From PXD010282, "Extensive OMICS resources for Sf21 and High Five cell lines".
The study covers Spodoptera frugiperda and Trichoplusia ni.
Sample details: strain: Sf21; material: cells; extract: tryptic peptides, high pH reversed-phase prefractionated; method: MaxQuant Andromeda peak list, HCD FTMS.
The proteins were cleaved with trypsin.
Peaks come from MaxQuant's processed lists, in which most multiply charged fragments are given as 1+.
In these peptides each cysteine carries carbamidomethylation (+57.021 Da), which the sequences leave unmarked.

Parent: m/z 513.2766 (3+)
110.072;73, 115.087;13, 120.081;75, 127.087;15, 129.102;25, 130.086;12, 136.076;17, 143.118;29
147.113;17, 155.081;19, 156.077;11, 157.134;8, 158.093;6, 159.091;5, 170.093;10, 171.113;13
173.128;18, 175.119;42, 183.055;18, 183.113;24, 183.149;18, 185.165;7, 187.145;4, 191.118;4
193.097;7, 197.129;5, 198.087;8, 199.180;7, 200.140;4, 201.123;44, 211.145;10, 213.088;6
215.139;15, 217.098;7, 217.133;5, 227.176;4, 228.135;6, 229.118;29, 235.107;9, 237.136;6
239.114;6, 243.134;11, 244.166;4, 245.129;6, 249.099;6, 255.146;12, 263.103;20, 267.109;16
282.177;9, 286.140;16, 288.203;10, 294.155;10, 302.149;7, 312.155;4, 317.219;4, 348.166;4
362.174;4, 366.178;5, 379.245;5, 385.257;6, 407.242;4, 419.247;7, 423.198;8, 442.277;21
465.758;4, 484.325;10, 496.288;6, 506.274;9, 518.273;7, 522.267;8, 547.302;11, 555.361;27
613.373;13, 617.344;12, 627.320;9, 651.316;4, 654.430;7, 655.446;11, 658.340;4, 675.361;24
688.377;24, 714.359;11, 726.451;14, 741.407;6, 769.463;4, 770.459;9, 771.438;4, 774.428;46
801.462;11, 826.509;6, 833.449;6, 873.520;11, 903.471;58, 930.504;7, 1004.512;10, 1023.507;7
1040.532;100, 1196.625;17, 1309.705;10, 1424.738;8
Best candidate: LDIGVHEVQQMLR
Reliability: 99%
Mods: none
Formula: C66H112N20O20S
Calculated mass: 1536.8082 Da
Mass error: -0.2 ppm
Matched intensity: 40%
From protein: DNA-directed RNA polymerase subunit beta (LOC118270423, A0A9R0DVK6)
Position in protein: 408-420
Matched peaks:
175.12: y1+
288.20: y2+
419.25: y3+
547.30: y4+
675.36: y5+
774.43: y6+
903.47: y7+
1040.53: y8+
1196.63: y10+
1309.71: y11+
1424.74: y12+
229.12: b2+
158.09: y1-NH3+
658.34: y5-NH3+
1023.51: y8-NH3+
617.34: b6-H2O+
201.12: a2+
286.14: DIG internal
294.16: GVH internal
348.17: VHE-H2O internal
366.18: VHE internal
407.24: IGVH internal
423.20: GVHE internal
110.07: immonium H